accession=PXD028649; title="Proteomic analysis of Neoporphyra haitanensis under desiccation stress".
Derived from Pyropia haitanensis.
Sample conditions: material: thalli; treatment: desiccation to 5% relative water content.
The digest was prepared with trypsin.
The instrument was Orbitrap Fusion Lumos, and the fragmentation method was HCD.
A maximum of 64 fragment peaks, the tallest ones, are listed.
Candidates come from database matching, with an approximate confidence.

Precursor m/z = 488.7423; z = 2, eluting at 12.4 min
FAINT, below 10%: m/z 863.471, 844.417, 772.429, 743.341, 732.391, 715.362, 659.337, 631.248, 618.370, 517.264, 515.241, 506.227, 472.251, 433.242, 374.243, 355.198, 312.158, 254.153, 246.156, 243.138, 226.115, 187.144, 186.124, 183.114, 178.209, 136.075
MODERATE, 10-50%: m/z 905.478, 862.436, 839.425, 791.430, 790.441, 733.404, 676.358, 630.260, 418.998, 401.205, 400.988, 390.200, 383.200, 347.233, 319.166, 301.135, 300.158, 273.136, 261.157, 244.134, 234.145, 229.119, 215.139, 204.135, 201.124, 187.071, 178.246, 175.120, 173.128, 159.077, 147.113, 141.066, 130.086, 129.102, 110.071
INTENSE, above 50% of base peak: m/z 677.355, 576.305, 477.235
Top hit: HYDVDLSK (prob. 0.99)
Formula: C43H65N11O15; Theoretical neutral mass: 975.4662 Da; Error: +4.0 ppm; Intensity explained: 19%; Protein match: Uncharacterized protein (I4F81_010032, A0ACC3CBA6); Protein positions: 70-77; Measured neutral mass: 975.470 Da; Residues the ladder does not order: D3-D5
Interpreted peaks:
y1: 147.11
y2: 234.15
y3: 347.23
y6: 676.36
y7: 839.43
b2: 301.14
b5: 630.26
b6: 743.34
y1-NH3: 130.09
y6-NH3: 659.34
a2: 273.14
Imm-H: 110.07
Imm-Y: 136.08
Likely interfering peptide: ADLTVSADGK, charge 2, m/z 488.75; its peaks: b2 187.07, y2 204.14, b3 300.16, y3 319.17, y4 390.20, b4 401.21, y5 477.24, y6 576.31, y7 677.36, y8 790.44